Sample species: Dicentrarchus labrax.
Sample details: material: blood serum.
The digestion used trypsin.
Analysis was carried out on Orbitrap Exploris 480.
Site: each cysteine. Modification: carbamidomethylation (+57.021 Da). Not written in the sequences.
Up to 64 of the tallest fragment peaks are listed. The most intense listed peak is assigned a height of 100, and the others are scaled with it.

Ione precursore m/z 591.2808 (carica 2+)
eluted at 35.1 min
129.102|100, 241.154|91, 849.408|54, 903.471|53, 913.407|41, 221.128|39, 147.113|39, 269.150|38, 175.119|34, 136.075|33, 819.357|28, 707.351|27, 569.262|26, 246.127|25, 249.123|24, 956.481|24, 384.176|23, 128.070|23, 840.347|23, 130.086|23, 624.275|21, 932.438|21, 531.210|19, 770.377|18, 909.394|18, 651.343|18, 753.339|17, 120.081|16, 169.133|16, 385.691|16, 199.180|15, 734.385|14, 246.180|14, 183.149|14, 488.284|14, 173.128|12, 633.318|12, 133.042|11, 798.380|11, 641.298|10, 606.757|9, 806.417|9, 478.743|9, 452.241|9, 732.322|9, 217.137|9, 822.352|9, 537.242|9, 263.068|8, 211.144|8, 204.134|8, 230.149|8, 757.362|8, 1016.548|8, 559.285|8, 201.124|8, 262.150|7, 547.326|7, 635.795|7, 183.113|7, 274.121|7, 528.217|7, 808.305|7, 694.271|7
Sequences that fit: {"[Delta:H(2)C(2)]-LEDM[Oxidation]YNQVK": 0.85}
Mods: an acetaldehyde adduct on the N-terminus and oxidation on M4
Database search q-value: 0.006
Measured neutral mass: 1180.547 Da
Explained peaks: 129.102 -> y1-18, 130.086 -> y1-17, 136.075 -> immonium Y, 147.113 -> y1, 241.154 -> a2, 246.180 -> y2, 269.150 -> b2, 384.176 -> b3, 488.284 -> y4, 531.210 -> b4, 651.343 -> y5, 694.271 -> b5, 734.385 -> y6-64, 798.380 -> y6, 849.408 -> y7-64, 913.407 -> y7